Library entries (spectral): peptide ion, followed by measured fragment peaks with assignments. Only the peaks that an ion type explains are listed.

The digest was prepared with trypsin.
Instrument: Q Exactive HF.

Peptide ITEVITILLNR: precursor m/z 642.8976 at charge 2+
102.056	84	imm E
158.093	25	y1-NH3
175.119	145	y1
185.164	54	internal-VI-CO
187.144	300	a2
197.129	464	b2-H2O
199.180	24	internal-IL-CO
201.124	119	internal-EV-CO
203.103	56	internal-TE-CO
211.108	24	internal-EV-H2O
213.087	68	internal-TE-H2O
213.161	30	internal-VI
215.139	277	b2
227.175	49	internal-IL
229.118	81	internal-EV
231.097	217	internal-TE
272.135	68	y2-NH3
289.162	85	y2
310.211	45	internal-ITI-H2O
312.157	29	internal-TEV-H2O
314.208	24	internal-VIT
326.171	534	b3-H2O
328.223	57	internal-ITI
330.166	189	internal-TEV
342.203	22	internal-EVI
344.182	256	b3
385.222	35	y3-NH3
402.246	156	y3
415.256	104	a4
425.239	71	b4-H2O
441.308	44	internal-ITIL
443.249	162	b4
498.305	33	y4-NH3
515.331	314	y4
538.324	35	b5-H2O
556.333	29	b5
628.415	281	y5
639.374	41	b6-H2O
712.438	27	y6-NH3
729.463	987	y6
824.539	14	y7-H2O
825.524	29	y7-NH3
842.547	999	y7
941.615	451	y8
1052.638	33	y9-H2O
1070.658	492	y9
1171.709	210	y10
Conf.: firm, 99%

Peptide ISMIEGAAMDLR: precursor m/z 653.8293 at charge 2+
102.056	39	imm E
104.053	739	imm M
143.082	40	internal-AA
173.128	161	a2
175.120	194	y1
183.113	101	b2-H2O
191.085	70	internal-SM-CO
201.124	284	b2
215.139	132	internal-IE-CO
217.137	298	internal-MI-CO
219.080	113	internal-SM
243.134	167	internal-IE
245.132	40	internal-MI
288.203	938	y2
314.153	430	b3-H2O
332.165	160	b3
403.230	69	y3
534.271	37	y4
605.308	140	y5
676.347	90	y6
733.368	835	y7
844.406	144	y8-H2O
862.411	999	y8
975.494	395	y9
1106.542	212	y10
1193.567	191	y11
Conf.: firm, 99%

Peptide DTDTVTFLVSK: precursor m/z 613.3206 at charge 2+
86.097	999	imm L/I
88.040	67	a1
120.081	480	imm F
129.102	311	y1-H2O
130.087	122	y1-NH3
147.113	230	y1
173.128	224	internal-TV-CO
185.165	77	internal-LV-CO
187.108	83	internal-VS
189.087	324	a2
199.072	254	b2-H2O
201.124	184	internal-TV
213.160	72	internal-LV
217.082	310	b2
234.145	206	y2
249.125	123	internal-TF
314.096	72	b3-H2O
333.214	137	y3
362.208	142	internal-TFL
415.147	127	b4-H2O
433.157	61	b4
446.298	93	y4
593.365	92	y5
694.415	265	y6
793.485	103	y7
1009.556	94	y9
Conf.: firm, 99%

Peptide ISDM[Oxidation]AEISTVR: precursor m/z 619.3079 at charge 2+
86.097	999	imm L/I
173.129	167	a2
175.119	182	y1
201.123	133	b2
298.140	60	b3-H2O
316.149	99	b3
332.090	57	internal-SDM[Oxidation]-H2O
334.106	164	internal-DM[Oxidation]A
350.100	97	internal-SDM[Oxidation]
375.234	53	y3
421.138	55	internal-SDM[Oxidation]A
462.268	307	y4
575.352	390	y5
587.312	81	parent-CH4SO(2+)
704.396	408	y6
775.433	619	y7
858.472	143	y8-CH4SO
922.466	94	y8
973.497	190	y9-CH4SO
1037.491	123	y9
1060.529	299	y10-CH4SO
1124.530	167	y10
Conf.: firm, 99%

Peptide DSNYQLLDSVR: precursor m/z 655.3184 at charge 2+
101.072	144	imm Q
136.076	637	imm Y
175.072	190	a2
175.119	596	y1
185.056	133	b2-H2O
203.067	233	b2
299.100	196	b3-H2O
317.108	256	b3
361.220	541	y3
452.178	105	a4
476.248	425	y4
480.172	220	b4
589.332	715	y5
702.417	999	y6
812.459	165	y7-H2O
813.451	364	y7-NH3
830.476	692	y7
993.530	484	y8
Conf.: good, 90%